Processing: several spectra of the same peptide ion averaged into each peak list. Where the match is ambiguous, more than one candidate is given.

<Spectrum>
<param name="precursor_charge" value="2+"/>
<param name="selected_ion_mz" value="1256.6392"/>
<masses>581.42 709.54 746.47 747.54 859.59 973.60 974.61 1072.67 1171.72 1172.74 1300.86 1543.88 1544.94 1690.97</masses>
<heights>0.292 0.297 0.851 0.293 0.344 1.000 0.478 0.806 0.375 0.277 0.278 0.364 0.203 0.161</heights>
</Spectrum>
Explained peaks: 746.47 -> y7+; 859.59 -> y8+; 973.60 -> y9+; 1072.67 -> y10+; 1171.72 -> y11+; 1300.86 -> y12+; 1543.88 -> y14+; 1690.97 -> y15+; 581.42 -> b5+; 709.54 -> b6+; 747.54 -> y7+ iso1; 974.61 -> y9+ iso1; 1172.74 -> y11+ iso1; 1544.94 -> y14+ iso1
Candidate peptides: {"PLQIEQLM[Oxidation]DQEVVNLSGGELQR": "90%"}
Modifications: oxidation on M8 | Theoretical neutral mass: 2511.2639 Da | Order taken from the database: P1-E5, D9-Q10, S16-R22

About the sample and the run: Taxonomy: Zea mays. Fragmentation used: HCD. The fragment scans are low resolution (about ±0.5 m/z).